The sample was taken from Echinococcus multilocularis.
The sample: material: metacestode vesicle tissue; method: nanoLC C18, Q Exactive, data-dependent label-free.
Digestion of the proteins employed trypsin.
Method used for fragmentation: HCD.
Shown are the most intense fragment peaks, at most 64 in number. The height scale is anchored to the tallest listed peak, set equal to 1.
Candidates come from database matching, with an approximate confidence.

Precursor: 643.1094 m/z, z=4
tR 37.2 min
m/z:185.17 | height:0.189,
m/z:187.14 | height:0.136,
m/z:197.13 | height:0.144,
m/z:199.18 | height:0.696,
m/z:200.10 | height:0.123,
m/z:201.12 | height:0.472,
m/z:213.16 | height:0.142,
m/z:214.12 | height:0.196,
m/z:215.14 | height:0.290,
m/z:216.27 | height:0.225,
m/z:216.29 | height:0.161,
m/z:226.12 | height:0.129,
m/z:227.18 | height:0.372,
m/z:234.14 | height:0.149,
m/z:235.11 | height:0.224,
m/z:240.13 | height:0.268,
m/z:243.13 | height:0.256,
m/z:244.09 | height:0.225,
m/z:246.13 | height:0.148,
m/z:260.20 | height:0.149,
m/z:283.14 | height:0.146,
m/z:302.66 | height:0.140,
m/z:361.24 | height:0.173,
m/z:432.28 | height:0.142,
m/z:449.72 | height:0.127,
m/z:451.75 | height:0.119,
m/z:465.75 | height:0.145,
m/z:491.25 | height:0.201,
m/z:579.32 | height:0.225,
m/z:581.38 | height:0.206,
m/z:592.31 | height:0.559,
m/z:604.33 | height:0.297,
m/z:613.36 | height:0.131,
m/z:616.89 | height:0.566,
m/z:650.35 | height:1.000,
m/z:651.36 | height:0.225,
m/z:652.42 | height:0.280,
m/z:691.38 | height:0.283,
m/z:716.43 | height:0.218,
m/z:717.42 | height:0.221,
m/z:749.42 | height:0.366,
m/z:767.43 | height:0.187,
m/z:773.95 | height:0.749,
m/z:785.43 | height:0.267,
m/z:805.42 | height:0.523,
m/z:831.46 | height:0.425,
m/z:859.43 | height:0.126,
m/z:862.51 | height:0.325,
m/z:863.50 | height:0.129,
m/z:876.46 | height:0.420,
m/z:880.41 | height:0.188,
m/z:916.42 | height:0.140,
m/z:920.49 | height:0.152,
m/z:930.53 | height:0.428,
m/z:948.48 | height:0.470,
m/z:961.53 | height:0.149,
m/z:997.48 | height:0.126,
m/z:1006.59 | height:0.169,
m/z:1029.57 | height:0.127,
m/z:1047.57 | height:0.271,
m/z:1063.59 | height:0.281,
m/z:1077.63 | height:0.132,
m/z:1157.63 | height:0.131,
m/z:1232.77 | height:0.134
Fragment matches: 260.20 is y_2; 361.24 is y_3; 432.28 is y_4; 592.31 is y_5; 691.38 is y_6; 805.42 is y_7; 876.46 is y_8; 227.18 is b_2; 1232.77 is b_11; 616.89 is b_11(2+); 716.43 is b_13(2+); 773.95 is b_14(2+); 859.43 is y_8-NH3; 234.14 is b_4-NH3(2+); 199.18 is a_2
Rank 1: LIEKPRPITLAAQDFANVC(cam)ATIK [high, 99%]
Modifications: carbamidomethylation on C19 | Precursor error: -0.5 ppm | Cleavages seen: 11 of 22 | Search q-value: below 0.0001 | Protein's organism: Echinococcus multilocularis | Observed mass: 2568.408 Da